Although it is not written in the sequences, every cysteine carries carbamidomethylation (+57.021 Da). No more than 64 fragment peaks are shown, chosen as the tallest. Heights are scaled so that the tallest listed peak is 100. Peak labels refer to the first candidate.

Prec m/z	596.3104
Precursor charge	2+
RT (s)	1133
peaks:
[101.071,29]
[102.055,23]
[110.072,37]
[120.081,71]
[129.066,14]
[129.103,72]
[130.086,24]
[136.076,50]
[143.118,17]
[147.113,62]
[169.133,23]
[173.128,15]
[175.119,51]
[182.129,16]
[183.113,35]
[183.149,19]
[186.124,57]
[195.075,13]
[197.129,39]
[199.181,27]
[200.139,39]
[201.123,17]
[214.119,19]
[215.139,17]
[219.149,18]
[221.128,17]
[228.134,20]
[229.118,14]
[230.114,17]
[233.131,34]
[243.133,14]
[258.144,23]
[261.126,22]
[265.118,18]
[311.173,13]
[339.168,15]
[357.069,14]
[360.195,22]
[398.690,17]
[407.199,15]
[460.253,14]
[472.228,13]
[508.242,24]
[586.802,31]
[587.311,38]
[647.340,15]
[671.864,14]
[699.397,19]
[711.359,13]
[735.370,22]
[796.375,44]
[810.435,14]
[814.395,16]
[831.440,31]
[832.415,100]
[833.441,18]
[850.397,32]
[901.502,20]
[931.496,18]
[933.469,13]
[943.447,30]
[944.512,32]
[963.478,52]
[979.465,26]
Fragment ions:
ion	m/z
y1 +K	147.113
y3 +ME	407.199
y4 +T	508.242
y6 +NL	735.370
y7 +D	850.397
y8 +L	963.478
b2 +QV	228.134
y1-H2O	129.103
y1-NH3	130.086
y2-H2O	258.144
a1	101.071
a2	200.139
precursor-H2O 2+	586.802
Imm-E	102.055
Rank 1: QVLDNLTMEK via the M+1 peak
Probability correct: 0.90
Intensity explained: 27%
Bonds covered: 6 of 9
Measured neutral mass: 1190.606 Da (M+1 peak)
Residues whose order the peaks leave open: Q1-V2, N5-L6, M8-E9

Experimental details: Sample species: Vibrio cholerae O1 biovar El Tor str. N16961. Sample details: strain: N16961; material: membrane fraction; fraction: gel band 10. The digestion used trypsin. Instrument | Orbitrap Fusion Lumos.